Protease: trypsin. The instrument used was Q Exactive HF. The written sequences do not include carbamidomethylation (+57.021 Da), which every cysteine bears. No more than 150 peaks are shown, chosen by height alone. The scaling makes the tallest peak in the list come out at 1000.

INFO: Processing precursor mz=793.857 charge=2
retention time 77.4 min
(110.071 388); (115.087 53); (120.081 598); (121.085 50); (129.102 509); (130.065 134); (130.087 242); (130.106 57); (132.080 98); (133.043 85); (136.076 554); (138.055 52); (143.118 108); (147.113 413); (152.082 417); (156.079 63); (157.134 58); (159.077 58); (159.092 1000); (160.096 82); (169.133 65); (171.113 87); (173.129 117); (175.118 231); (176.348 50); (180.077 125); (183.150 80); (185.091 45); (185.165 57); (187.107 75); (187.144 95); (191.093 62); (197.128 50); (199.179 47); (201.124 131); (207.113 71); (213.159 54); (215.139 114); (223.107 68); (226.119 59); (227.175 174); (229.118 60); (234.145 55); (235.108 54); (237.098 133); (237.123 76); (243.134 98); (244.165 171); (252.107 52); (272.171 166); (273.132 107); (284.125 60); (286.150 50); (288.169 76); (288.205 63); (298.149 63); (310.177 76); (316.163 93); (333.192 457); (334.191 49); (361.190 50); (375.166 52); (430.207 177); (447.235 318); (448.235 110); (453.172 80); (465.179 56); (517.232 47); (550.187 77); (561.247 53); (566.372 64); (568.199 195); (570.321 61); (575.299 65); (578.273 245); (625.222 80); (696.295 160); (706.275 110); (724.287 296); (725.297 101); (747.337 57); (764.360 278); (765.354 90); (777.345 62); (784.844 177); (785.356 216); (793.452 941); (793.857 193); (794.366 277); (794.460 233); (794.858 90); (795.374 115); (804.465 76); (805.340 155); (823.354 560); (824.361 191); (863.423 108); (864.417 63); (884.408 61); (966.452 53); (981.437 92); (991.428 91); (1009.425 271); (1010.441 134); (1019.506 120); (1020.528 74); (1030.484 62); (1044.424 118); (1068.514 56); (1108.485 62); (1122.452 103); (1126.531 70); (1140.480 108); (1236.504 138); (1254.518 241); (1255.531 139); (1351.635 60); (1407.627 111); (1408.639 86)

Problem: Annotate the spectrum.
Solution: imm. W = 159.092 | b8+ = 823.354 | y1-H2O+ = 129.102 | y2+ = 333.192 | a1+ = 152.082 | y1+ = 147.113 | imm. H = 110.071 | y3+ = 447.235 | b7+ = 724.287 | y5+ = 764.360 | precursor++ iso1 = 794.366 | b9+ = 1009.425 | y4+ = 578.273 | y1-NH3+ = 130.087 | b11+ = 1254.518 | b5+ = 568.199 | precursor++ = 793.857 | b8+ iso1 = 824.361 | y3-NH3+ = 430.207 | precursor-H2O++ = 784.844 | a7+ = 696.295 | b8-H2O+ = 805.340 | b11+ iso1 = 1255.531 | b11-H2O+ = 1236.504 | b2+ = 237.098 | b1+ = 180.077 | y8+ = 1019.506 | y12+ = 1407.627 | y3+ iso1 = 448.235 | b7-H2O+ = 706.275 | b10+ = 1140.480 | y6+ = 863.423 | b10-H2O+ = 1122.452 | y2-NH3+ = 316.163 | a9+ = 981.437 | b9-H2O+ = 991.428 | y12+ iso1 = 1408.639 | imm. W iso1 = 160.096 | b6+ = 625.222 | b4+ = 453.172 | b5-H2O+ = 550.187 | int GT = 159.077 | y1-H2O+ iso1 = 130.106 | y4-NH3+ = 561.247

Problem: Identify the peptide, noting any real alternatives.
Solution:
  [Acetyl]-HGTDDGVVWMNWK 85%

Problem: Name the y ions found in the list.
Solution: y1, y2, y3, y4, y5, y6, y8 and y12.